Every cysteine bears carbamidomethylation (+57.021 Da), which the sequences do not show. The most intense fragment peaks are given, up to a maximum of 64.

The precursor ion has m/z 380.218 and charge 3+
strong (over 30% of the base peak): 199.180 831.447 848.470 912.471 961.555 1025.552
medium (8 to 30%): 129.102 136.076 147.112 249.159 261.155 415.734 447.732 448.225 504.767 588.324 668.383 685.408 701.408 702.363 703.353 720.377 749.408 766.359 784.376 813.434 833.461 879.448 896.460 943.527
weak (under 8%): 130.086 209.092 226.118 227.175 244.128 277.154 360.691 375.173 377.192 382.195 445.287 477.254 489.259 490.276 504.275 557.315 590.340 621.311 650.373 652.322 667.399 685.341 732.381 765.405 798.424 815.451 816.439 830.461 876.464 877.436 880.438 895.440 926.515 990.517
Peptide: ILYGRM[Oxidation]KNK - 99%
PTMs: oxidation on M6
Monoisotopic mass: 1137.6328 Da
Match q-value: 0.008
Protein: Small subunit processome component 20 homolog (UTP20, O75691)
Position in protein: 1015-1023
Protein's organism: Homo sapiens
Neutral mass: 1137.632 Da
Annotation:
147.112  y1
261.155  y2
749.408  y6
912.471  y7
1025.552  y8
227.175  b2
129.102  y1-H2O
130.086  y1-NH3
244.128  y2-NH3
685.408  y6-CH4SO
848.470  y7-CH4SO
895.440  y7-NH3
448.225  y7-NH3^2
961.555  y8-CH4SO
504.767  y8-NH3^2
732.381  b6-H2O
199.180  a2
377.192  internal YGR
489.259  internal GRM[Oxidation]K
490.276  internal LYGR
136.076  Y immonium

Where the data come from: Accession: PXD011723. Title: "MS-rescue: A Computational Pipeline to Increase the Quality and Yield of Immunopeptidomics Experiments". The specimen is from Homo sapiens. Recorded for this sample: strain: Jurkat; material: cells; health: T-cell acute lymphoblastic leukemia; treatment: lysis with Triton X-100; dose: 0.113% (w/v); detergent concentration: high relative to critical micelle concentration; extract: HLA class I immunoprecipitation (W6/32); fraction: pooled even fractions. Digestion protocol: none (no protease). What were the spectra measured on? Orbitrap Fusion Lumos.